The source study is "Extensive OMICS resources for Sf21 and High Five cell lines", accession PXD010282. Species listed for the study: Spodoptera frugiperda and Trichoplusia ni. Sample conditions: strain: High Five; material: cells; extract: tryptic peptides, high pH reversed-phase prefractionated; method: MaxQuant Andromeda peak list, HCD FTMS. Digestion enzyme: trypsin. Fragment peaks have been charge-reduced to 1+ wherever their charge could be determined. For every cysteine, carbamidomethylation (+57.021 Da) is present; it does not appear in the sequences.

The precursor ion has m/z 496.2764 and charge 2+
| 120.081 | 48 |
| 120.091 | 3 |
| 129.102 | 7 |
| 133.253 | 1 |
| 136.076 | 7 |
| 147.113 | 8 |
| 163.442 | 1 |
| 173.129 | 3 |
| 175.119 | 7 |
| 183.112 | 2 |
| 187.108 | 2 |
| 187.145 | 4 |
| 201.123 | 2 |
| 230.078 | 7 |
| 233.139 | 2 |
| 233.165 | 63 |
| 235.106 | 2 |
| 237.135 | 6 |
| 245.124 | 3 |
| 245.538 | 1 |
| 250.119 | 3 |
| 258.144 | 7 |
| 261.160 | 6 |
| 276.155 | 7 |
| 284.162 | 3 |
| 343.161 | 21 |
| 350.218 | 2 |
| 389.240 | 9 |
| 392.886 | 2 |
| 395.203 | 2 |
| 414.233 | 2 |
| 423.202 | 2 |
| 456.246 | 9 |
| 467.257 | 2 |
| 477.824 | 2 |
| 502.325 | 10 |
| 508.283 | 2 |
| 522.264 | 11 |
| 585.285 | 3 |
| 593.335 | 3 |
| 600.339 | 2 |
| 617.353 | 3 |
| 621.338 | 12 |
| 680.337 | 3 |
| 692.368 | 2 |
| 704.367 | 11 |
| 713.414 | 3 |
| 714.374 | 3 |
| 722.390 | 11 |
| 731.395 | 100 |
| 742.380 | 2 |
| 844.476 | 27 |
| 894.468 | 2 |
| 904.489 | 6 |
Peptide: FLNDLIEK
ID confidence: 0.90
Alternative assignments: FINDLLEK (prob. 0.05)
These differ only by I and L, which have the same mass.
PTMs: none
Molecular formula: C46H74N10O14
Monoisotopic mass: 990.5386 Da
Matched intensity: 71%
Bonds covered: 7 of 7
Measured neutral mass: 990.538 Da
Matched peaks (best match):
mz,ion
120.081,imm F
129.102,y1-H2O
147.113,y1
230.078,int(ND)
233.165,a2
258.144,y2-H2O
261.160,b2
276.155,y2
343.161,int(LND)
389.240,y3
414.233,y7-NH3^2
456.246,int(LNDL)
502.325,y4
617.353,y5
714.374,y6-NH3
731.395,y6
844.476,y7